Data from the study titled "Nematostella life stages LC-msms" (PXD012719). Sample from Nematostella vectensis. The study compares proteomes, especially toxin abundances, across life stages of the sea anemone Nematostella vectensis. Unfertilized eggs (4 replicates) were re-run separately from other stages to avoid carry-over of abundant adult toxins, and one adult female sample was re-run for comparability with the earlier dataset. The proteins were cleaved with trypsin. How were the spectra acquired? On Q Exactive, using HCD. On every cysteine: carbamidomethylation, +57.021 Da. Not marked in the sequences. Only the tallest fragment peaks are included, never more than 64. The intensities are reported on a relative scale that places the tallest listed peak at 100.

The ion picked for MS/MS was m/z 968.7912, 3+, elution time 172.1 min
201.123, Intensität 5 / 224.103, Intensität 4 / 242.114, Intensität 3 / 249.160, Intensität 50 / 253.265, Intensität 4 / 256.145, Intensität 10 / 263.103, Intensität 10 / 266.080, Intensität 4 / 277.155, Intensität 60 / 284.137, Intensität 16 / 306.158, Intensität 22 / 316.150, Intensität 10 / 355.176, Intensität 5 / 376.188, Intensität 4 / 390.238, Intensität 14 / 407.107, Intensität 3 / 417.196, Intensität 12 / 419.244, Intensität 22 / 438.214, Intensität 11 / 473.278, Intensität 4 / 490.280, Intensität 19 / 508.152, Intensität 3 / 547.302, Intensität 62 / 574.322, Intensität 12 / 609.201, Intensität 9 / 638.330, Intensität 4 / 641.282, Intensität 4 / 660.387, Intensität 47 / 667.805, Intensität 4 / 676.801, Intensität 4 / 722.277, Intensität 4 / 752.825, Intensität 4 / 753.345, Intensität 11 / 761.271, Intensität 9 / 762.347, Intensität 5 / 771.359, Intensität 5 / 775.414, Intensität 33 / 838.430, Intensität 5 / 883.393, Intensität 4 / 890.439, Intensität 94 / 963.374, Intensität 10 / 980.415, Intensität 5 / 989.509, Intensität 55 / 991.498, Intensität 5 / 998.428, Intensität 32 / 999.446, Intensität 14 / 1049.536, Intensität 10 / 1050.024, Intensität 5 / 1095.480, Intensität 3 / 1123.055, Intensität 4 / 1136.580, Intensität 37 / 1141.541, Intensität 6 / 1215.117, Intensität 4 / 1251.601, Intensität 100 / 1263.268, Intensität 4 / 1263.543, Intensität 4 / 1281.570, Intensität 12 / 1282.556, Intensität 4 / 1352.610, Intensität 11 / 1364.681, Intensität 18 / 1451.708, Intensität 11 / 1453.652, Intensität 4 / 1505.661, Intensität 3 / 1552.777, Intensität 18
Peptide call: YIITTCMDPWATSIDFVDDLGAIMR
Certainty: high, 99%
Chemical formula: C129H198N30O40S3
Explained intensity: 84%
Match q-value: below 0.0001
Source protein: Uncharacterized protein (NEMVEDRAFT_v1g208016, A7S7J3)
Organism: Nematostella vectensis
Measured neutral mass: 2903.352 Da
Residues whose order the peaks leave open: Y1-I2, T4-M7, M24-R25
Annotation: y2+ +MR at 306.158; y3+ +I at 419.244; y4+ +A at 490.280; y5+ +G at 547.302; y6+ +L at 660.387; y7+ +D at 775.414; y8+ +D at 890.439; y9+ +V at 989.509; y10+ +F at 1136.580; y11+ +D at 1251.601; y12+ +I at 1364.681; y13+ +S at 1451.708; y14+ +T at 1552.777; b2+ +YI at 277.155; b3+ +I at 390.238; b7+ at 883.393; b8+ +D at 998.428; b9+ +P at 1095.480; b10+ +W at 1281.570; b11+ +A at 1352.610; b12+ +T at 1453.652; b4-H2O+ at 473.278; b5-H2O+ at 574.322; b8-H2O+ at 980.415; b10-H2O+ at 1263.543; a2+ at 249.160; int(SI) at 201.123; int(PW-CO) at 256.145; int(DF) at 263.103; int(PW) at 284.137; int(SID) at 316.150; int(PWA) at 355.176; int(IDF) at 376.188; int(CMD) at 407.107; int(TSID) at 417.196; int(TCMD) at 508.152